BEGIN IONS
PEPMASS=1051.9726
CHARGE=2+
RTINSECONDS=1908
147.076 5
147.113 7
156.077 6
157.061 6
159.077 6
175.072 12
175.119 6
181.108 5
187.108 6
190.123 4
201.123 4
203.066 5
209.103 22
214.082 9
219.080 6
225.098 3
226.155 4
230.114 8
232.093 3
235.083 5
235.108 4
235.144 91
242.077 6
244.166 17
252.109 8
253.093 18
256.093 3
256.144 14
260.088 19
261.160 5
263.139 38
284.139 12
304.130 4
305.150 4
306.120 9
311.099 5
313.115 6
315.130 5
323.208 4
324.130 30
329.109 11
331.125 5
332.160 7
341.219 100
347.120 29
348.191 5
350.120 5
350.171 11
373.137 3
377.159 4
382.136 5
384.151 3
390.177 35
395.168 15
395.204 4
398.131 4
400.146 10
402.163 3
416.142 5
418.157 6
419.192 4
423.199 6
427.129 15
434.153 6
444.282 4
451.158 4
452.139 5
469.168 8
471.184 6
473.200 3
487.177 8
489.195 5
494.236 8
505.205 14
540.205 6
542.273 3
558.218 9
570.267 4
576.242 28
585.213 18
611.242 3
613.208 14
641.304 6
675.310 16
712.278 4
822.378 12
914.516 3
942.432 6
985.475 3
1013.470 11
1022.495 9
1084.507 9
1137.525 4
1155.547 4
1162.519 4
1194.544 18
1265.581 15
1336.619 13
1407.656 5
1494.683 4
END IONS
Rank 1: YVSSGDSAAAGDSLFVAN[Deamidated]HAY
Probability: 0.99
Modified residues: deamidation on N18; Matched intensity: 45%; Measured neutral mass: 2101.931 Da; Residues the ladder does not order: Y1-V2, S4-D6, S13-L14, H19-Y21
Labelled peaks: 390.177: y(3), 505.205: y(4), 576.242: y(5), 675.310: y(6), 822.378: y(7), 1022.495: y(9), 1137.525: y(10), 1194.544: y(11), 1265.581: y(12), 1336.619: y(13), 1407.656: y(14), 1494.683: y(15), 263.139: b(2), 350.171: b(3), 235.108: y(2)-H2O, 332.160: b(3)-H2O, 419.192: b(4)-H2O, 235.144: a(2), 214.082: internal SSG-H2O, 230.114: internal SAA, 232.093: internal SSG, 242.077: internal SGD-H2O, 260.088: internal SGD, 315.130: internal AAGD, 324.130: internal AN[Deamidated]H, 331.125: internal GDSA, 347.120: internal SSGD, 348.191: internal SLF, 395.168: internal AN[Deamidated]HA, 423.199: internal VAN[Deamidated]H

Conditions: Experimental condition: organism: Vibrio anguillarum. Proteins were digested with trypsin. Recorded with HCD fragmentation (instrument: Q Exactive).